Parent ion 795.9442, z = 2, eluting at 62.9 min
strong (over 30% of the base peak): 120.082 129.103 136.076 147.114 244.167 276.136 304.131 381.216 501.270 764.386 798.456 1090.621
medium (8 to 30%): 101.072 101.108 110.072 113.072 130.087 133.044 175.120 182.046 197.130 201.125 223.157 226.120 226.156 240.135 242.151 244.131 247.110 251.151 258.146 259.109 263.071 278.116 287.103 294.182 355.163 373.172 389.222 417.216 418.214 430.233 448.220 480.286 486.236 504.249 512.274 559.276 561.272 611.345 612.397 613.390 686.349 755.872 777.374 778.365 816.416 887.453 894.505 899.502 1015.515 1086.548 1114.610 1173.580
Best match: KDEKPVVSEVVSFK (confidence 99%)
Modified residues: none | Chemical formula: C72H119N17O23 | Theoretical neutral mass: 1589.8665 Da | Precursor mass error: +4.6 ppm | Intensity explained: 33% | Bond coverage: 8 of 13 | Protein's organism: Candida albicans | Neutral mass: 1589.874 Da | Order not shown by the fragments: K1-D2, P5-V6, V7-V10
Interpreted peaks:
147.114,y1
294.182,y2
381.216,y3
480.286,y4
894.505,y8
1090.621,y10
244.131,b2
373.172,b3
501.270,b4
129.103,y1-H2O
130.087,y1-NH3
226.120,b2-H2O
355.163,b3-H2O
101.108,a1
512.274,int PVVSE
611.345,int PVVSEV
120.082,F immonium

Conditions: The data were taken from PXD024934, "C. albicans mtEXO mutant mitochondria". The biological material was derived from Candida albicans. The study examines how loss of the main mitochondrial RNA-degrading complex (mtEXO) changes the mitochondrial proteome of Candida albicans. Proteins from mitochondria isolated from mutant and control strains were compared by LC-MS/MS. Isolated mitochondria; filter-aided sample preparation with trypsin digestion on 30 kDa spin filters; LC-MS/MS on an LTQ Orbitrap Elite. Conditions of this sample: material: isolated mitochondria; extract: FASP trypsin digest. Digestion was done with trypsin. Fragmentation was carried out by HCD, with LTQ Orbitrap Elite as the instrument.